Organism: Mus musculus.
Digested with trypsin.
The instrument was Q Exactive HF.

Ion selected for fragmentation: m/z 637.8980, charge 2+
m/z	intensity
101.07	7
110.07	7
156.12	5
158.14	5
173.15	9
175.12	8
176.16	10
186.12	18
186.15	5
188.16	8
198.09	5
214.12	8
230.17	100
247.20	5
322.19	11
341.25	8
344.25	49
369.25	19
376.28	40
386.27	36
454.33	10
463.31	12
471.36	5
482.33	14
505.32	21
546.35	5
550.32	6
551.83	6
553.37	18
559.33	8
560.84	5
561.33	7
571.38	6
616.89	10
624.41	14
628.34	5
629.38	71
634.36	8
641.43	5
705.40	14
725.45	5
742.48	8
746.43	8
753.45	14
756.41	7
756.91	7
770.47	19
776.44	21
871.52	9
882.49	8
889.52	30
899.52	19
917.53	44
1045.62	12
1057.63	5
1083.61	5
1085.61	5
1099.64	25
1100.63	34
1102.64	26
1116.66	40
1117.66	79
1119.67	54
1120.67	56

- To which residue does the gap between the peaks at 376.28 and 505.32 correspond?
  The observed gap, 129.04, agrees with the residue mass of glutamate (E), 129.04.

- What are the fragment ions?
  376.28 [y1], 505.32 [y2], 634.36 [y3], 705.40 [y4], 776.44 [y5], 889.52 [y6], 386.27 [b1], 641.43 [b4], 770.47 [b5], 899.52 [b6], 482.33 [b2-NH3], 553.37 [b3-NH3], 624.41 [b4-NH3], 753.45 [b5-NH3], 882.49 [b6-NH3], 471.36 [a2], 742.48 [a5], 871.52 [a6], 629.38 [precursor-NH3²⁺], 230.17 [intact tag]

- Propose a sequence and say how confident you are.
  1) (+229.16)-RIAAEEK(+229.16) | 98%